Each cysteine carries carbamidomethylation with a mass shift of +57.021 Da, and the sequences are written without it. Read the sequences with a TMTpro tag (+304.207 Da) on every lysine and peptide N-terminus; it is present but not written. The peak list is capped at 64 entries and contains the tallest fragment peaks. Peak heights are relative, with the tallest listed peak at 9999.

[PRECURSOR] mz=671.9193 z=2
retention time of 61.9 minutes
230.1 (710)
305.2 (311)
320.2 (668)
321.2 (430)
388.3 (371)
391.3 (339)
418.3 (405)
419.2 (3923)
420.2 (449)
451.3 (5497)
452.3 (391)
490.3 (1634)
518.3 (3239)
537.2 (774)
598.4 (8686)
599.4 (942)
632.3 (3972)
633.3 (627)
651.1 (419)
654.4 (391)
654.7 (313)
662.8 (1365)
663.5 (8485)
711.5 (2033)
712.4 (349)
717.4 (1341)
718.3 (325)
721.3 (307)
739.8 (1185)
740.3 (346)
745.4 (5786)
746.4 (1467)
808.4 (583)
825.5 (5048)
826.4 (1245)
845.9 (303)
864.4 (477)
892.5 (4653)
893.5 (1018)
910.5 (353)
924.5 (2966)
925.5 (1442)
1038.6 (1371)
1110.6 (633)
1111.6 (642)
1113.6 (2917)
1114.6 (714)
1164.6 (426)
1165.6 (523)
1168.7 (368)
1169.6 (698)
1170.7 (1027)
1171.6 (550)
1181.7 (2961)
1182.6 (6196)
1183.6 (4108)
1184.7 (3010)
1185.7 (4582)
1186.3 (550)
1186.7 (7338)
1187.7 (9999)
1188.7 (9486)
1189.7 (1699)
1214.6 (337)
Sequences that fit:
1. INVGGFK - 0.40
2. LNVGGFK - 0.40
Mass alone cannot separate the I and L versions.
Assigned peaks (top candidate):
598.4: y2
745.4: b5
451.3: y1
892.5: b6
746.4: b5 isotope
925.5: y6
662.8: precursor-H2O^2+
717.4: a5
893.5: b6 isotope
599.4: y2 isotope
418.3: b1
452.3: y1 isotope

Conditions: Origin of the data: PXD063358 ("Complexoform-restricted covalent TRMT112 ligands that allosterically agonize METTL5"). Sample: Homo sapiens. Chemical proteomic (activity-based protein profiling) study of bicyclopyrrolidine acrylamide stereoprobes to find proteins they engage stereoselectively in human cancer cells, leading to a TRMT112 ligand that acts only in the METTL5 complex. These runs are fractions of one TMT multiplex from protein-directed ABPP in Ramos cells pretreated with non-alkyne competitors or DMSO and then with stereomatched alkyne probes. The sample was digested using trypsin. Fragmentation by CID. The fragment scans are low resolution (about ±0.5 m/z).